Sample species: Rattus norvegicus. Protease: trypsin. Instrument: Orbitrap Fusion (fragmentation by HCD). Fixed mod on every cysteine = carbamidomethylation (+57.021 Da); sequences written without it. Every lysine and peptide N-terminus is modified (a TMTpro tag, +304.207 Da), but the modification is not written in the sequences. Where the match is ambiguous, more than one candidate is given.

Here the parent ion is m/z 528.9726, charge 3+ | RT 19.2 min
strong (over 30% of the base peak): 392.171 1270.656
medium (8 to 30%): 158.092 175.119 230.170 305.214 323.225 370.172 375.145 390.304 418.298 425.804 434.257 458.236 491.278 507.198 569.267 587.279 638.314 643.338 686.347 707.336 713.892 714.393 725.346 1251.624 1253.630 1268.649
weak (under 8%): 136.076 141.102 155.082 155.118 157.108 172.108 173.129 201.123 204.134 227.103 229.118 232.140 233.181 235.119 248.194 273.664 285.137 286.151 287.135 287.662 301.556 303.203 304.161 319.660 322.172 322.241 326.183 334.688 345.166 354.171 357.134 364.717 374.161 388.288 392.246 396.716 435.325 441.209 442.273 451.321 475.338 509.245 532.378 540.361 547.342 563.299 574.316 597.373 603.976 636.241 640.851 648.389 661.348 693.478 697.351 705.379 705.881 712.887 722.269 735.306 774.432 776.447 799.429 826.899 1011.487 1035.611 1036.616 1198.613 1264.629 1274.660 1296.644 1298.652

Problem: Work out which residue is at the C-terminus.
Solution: That is arginine (R).

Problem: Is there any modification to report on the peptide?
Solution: Nope.

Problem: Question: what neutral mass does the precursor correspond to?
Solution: Multiplying (m/z − 1.00728) by 3 gives a neutral mass of 1583.896 Da.

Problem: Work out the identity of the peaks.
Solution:
- 175.119: y1 +R
- 232.140: y2 +G
- 392.171: y3 +C
- 507.198: y4 +D
- 636.241: y5 +E
- 735.306: y6 +V
- 418.298: b1 +I
- 425.804: b2++ +K
- 475.338: b3++ +V
- 597.373: b5++ +ED
- 157.108: y1-H2O
- 158.092: y1-NH3
- 374.161: y3-H2O
- 375.145: y3-NH3
- 390.304: a1
- 776.447: internal KVED
- 305.214: tag ion

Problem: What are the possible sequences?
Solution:
1. IKVEDCGR (0.99)

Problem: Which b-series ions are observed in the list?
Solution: b1, b2, b3 and b5.

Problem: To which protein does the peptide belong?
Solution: DOMON domain-containing protein FRRS1L (Frrs1l, D3ZE85), residues 95 to 102.

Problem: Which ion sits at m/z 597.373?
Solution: The peak at m/z 597.373 is b5++: the first 5 residues (IKVED), charge 2+.

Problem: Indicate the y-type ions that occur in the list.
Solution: y1, y2, y3, y4, y5 and y6.